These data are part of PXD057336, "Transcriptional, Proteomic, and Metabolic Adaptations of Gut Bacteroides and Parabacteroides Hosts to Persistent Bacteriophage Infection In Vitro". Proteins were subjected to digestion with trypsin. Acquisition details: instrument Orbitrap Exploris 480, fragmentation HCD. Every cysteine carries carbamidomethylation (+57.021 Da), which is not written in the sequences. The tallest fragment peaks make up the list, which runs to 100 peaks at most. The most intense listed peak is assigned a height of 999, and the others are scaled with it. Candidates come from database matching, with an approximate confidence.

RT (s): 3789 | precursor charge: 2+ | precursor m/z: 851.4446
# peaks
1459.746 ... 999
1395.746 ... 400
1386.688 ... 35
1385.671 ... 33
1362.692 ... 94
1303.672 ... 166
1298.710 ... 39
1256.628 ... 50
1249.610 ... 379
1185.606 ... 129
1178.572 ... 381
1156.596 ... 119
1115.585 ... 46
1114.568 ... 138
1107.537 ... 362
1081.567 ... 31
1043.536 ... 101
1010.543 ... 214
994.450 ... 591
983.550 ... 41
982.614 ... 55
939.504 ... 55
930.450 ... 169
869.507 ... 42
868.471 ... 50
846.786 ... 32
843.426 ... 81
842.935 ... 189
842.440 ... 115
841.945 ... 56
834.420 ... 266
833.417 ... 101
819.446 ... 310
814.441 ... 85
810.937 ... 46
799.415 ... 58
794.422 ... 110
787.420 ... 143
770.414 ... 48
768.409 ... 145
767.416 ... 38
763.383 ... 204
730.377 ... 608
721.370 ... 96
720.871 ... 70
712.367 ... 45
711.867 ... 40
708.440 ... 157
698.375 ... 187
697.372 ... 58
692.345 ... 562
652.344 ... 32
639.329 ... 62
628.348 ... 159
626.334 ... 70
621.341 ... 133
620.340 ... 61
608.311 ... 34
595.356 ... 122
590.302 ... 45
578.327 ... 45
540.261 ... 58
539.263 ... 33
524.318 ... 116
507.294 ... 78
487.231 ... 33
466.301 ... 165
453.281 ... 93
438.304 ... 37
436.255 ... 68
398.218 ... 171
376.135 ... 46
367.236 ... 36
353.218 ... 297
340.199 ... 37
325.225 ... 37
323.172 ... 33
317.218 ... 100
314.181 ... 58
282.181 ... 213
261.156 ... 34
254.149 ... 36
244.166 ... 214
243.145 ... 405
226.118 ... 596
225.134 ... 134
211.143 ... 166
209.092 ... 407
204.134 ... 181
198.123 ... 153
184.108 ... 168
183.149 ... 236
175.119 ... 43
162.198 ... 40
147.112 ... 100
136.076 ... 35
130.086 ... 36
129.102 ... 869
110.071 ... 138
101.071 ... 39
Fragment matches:
mz,ion
147.112,y1 +K
204.134,y2 +G
317.218,y3 +L
692.345,y6 +PMM[Oxidation]
763.383,y7 +A
834.420,y8 +A
994.450,y9 +C
1107.537,y10 +I
1178.572,y11 +A
1249.610,y12 +A
1362.692,y13 +I
1459.746,y14 +P
730.377,y14++
794.422,y15++ +K
243.145,b2 +NK
340.199,b3 +P
453.281,b4 +I
524.318,b5 +A
595.356,b6 +A
708.440,b7 +I
868.471,b8 +C
939.504,b9 +A
1010.543,b10 +A
1385.671,b13 +PMM[Oxidation]
129.102,y1-H2O
130.086,y1-NH3
628.348,y6-CH4SO
930.450,y9-CH4SO
1043.536,y10-CH4SO
1114.568,y11-CH4SO
1185.606,y12-CH4SO
1395.746,y14-CH4SO
698.375,y14-CH4SO++
225.134,b2-H2O
226.118,b2-NH3
323.172,b3-NH3
436.255,b4-NH3
507.294,b5-NH3
578.327,b6-NH3
819.446,p-CH4SO++
842.440,p-H2O++
842.935,p-NH3++
183.149,int PI-CO
211.143,int PI
282.181,int PIA
353.218,int PIAA
376.135,int PMM[Oxidation]
466.301,int PIAAI
626.334,int PIAAIC
Plausible peptides:
1. NKPIAAICAAPMM[Oxidation]LGK, 65%
2. NKPIAAICAAPM[Oxidation]MLGK, 35%
Protein match: DJ-1 family protein (DWX27_21460, A0A3E4KY99)
Residues: 96-111
Species: Bacteroides intestinalis